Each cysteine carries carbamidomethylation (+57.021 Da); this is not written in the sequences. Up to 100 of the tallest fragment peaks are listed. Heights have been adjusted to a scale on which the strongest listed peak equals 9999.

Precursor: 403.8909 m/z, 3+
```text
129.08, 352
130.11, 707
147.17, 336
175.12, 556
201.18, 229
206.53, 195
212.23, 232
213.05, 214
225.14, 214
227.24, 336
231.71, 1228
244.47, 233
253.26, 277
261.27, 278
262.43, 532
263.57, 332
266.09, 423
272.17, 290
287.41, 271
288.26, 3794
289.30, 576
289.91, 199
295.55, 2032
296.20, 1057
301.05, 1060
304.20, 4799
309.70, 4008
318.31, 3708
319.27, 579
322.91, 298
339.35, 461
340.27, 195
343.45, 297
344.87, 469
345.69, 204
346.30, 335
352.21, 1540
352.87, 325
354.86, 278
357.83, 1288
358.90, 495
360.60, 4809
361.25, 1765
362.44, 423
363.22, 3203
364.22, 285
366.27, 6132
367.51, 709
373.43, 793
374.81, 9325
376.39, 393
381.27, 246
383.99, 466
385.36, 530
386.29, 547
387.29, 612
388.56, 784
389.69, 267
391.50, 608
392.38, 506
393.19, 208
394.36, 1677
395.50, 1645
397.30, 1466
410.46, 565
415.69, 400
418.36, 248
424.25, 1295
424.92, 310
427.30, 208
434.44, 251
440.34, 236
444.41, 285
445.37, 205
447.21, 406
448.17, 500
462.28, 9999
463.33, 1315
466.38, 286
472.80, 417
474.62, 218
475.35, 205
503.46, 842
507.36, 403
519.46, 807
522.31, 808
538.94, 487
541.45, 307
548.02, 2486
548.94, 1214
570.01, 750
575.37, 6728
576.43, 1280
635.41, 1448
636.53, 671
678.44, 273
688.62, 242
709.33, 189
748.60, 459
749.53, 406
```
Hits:
1) AGHQQLLVTDK: 99%
Modified residues: none
Molecular formula: C52H88N16O17
Theoretical neutral mass: 1208.6513 Da
Precursor error: -0.4 ppm
From protein: Uncharacterized protein (Tb07.5F10.320, Q57UQ1)
Taxon: Trypanosoma brucei
Precursor neutral mass: 1208.651 Da
Residues the ladder does not order: A1-G2, T9-D10
Peak annotations: y1 147.17, y3 363.22, y4 462.28, y4++ 231.71, y5 575.37, y5++ 288.26, y9+++ 361.25, b3 266.09, b5 522.31, b6 635.41, b6++ 318.31, b7++ 374.81, b8++ 424.25, y3 isotope 364.22, y4 isotope 463.33, y5 isotope 576.43, b6 isotope 636.53

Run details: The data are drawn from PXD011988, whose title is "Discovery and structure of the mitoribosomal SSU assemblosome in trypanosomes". The sample was taken from Trypanosoma brucei brucei TREU927. The sample: strain: TREU927; material: affinity-purified mitoribosomal small subunit assembly intermediate. Digest: trypsin. Source instrument: LTQ Orbitrap Elite. Fragment tolerance: 0.5 m/z.